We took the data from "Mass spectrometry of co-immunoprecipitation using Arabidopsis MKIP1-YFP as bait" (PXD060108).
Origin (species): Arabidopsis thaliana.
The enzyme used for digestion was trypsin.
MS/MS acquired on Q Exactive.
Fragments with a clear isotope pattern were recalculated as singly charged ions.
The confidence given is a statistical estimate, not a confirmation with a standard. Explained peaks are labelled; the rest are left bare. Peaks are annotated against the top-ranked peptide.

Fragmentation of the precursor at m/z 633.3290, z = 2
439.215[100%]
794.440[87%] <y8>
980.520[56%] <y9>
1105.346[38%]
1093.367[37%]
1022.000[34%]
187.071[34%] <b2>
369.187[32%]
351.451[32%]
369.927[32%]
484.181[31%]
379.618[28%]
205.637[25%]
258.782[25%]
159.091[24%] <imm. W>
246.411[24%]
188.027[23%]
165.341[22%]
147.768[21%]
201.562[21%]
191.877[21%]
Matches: {"DAVWSFVGGISK": "good, 90%"}
Modified residues: none
Monoisotopic mass: 1264.6452 Da
Intensity explained: 27%
Cleavages seen: 3 of 11